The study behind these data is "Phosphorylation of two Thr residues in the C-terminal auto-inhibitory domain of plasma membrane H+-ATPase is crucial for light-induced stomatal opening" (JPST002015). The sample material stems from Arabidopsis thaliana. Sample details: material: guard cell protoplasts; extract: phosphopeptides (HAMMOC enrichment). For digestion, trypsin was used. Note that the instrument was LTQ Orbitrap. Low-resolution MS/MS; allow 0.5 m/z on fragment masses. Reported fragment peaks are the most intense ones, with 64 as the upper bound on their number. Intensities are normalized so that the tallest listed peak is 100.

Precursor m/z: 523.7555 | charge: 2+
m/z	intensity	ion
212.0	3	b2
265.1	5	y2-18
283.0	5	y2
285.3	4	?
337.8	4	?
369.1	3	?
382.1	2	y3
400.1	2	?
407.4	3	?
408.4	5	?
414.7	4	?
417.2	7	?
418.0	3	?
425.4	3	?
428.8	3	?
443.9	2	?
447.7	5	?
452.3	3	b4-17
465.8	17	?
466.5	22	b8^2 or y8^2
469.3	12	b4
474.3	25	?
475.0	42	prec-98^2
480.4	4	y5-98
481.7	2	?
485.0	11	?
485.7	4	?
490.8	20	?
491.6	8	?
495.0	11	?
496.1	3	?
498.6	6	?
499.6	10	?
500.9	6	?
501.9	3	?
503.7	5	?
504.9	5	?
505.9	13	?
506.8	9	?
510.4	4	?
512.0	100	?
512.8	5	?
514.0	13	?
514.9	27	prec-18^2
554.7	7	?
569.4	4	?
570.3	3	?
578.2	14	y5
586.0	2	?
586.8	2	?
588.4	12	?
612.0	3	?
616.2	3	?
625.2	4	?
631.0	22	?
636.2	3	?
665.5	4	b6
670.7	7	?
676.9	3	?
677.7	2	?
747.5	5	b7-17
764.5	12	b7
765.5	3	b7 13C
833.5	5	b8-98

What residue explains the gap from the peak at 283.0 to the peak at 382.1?
A difference of 99.1 is observed; it matches valine (V), residue mass 99.1.

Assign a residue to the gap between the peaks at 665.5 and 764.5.
A difference of 99.0 is observed; it matches valine (V), residue mass 99.1.

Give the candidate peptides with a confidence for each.
* NPTRPVVS(+79.97)P (prob. 99%)

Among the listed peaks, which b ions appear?
b2, b4, b6 and b7.

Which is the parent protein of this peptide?
Protein S-acyltransferase 24 (PAT24, Q52T38), residues 612 to 620 (not unique: other genes encoding it, 3).

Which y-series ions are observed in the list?
y2, y3 and y5.